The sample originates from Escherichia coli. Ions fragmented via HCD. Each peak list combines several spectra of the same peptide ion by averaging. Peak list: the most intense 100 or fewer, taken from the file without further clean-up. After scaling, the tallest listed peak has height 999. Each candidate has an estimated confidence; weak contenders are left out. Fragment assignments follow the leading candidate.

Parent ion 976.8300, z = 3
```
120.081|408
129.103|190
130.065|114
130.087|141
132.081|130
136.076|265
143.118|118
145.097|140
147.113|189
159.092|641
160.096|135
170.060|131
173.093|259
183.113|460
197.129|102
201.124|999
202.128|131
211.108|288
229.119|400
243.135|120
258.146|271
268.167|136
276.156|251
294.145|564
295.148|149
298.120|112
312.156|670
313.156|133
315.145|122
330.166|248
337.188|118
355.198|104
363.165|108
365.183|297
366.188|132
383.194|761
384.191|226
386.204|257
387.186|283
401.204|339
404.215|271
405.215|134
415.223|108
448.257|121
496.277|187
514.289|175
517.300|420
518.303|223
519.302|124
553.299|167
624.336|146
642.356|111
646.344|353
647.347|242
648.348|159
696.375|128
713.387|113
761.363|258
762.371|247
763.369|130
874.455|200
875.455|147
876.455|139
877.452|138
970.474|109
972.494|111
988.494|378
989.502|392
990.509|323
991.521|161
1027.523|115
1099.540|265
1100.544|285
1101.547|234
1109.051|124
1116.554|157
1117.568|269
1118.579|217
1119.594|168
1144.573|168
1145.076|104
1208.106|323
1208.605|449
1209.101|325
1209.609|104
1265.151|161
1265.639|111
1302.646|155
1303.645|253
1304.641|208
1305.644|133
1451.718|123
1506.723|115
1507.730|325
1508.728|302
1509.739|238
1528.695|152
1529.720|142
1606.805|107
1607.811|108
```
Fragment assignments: 147.113 is y1 | 276.156 is y2 | 404.215 is y3 | 517.300 is y4 | 646.344 is y5 | 1528.695 is y12 | 970.474 is y17²⁺ | 1208.106 is y22²⁺ | 229.119 is b2 | 330.166 is b3 | 401.204 is b4 | 514.289 is b5 | 642.356 is b7 | 713.387 is b8 | 129.103 is y1-H2O | 130.087 is y1-NH3 | 258.146 is y2-H2O | 130.065 is y2-NH3²⁺ | 386.204 is y3-H2O | 387.186 is y3-NH3 | 211.108 is b2-H2O | 312.156 is b3-H2O | 383.194 is b4-H2O | 496.277 is b5-H2O | 553.299 is b6-H2O | 624.336 is b7-H2O | 201.124 is a2 | 145.097 is int. TA-CO | 173.093 is int. TA | 243.135 is int. EL | 315.145 is int. WQ | 363.165 is int. GAAY | 405.215 is int. YLAG | 120.081 is immonium F | 136.076 is immonium Y | 159.092 is immonium W | 160.096 is immonium W M+1 | 202.128 is a2 M+1 | 313.156 is b3-H2O M+1 | 384.191 is b4-H2O M+1 | 518.303 is y4 M+1 | 519.302 is y4 M+2 | 647.347 is y5 M+1 | 648.348 is y5 M+2 | 1208.605 is y22²⁺ M+1 | 1209.101 is y22²⁺ M+2 | 1209.609 is y22²⁺ M+3 | 1529.720 is y12 M+1
Hits:
* EVTALGAAYLAGLAVGFWQNLDELQEK + a sodium ion in place of a proton (+21.982 Da) (site open) | 99%
Source protein: Glycerol kinase (glpK, P0A6F3); Position in protein: 438-464